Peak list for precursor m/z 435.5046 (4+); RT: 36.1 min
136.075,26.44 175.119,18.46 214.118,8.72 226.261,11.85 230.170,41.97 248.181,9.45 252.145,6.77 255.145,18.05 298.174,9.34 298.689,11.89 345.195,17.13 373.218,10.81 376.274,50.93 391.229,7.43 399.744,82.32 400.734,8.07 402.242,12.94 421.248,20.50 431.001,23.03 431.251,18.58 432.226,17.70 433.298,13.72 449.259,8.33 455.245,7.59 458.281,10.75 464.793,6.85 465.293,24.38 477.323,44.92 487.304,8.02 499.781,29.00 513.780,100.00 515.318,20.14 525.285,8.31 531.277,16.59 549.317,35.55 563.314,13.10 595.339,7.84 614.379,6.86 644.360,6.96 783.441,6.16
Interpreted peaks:
m/z 376.274: y1 +K(tmt)
m/z 477.323: y2 +T
m/z 614.379: y3 +H
m/z 345.195: b1 +(tmt)-D
m/z 531.277: b2 +W
m/z 644.360: b3 +L
m/z 400.734: b4(2+) +R
m/z 449.259: b5(2+) +P
m/z 513.780: b6(2+) +E
m/z 563.314: b7(2+) +V
m/z 455.245: b9(3+) +HT
m/z 298.689: y3-H2O(2+)
m/z 783.441: b4-NH3
m/z 431.001: precursor-H2O(4+)
m/z 431.251: precursor-NH3(4+)
m/z 230.170: tag ion
Peptide call: (tmt)-DWLRPEVHTK(tmt)
Certainty: high
Calculated monoisotopic mass: 1737.9932 Da | Matched intensity: 47% | From protein: Zinc finger protein 444 (ZNF444, Q8N0Y2) | Measured neutral mass: 1737.989 Da

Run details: The sample was taken from Homo sapiens. Digest: trypsin. These are HCD spectra acquired on Orbitrap Fusion.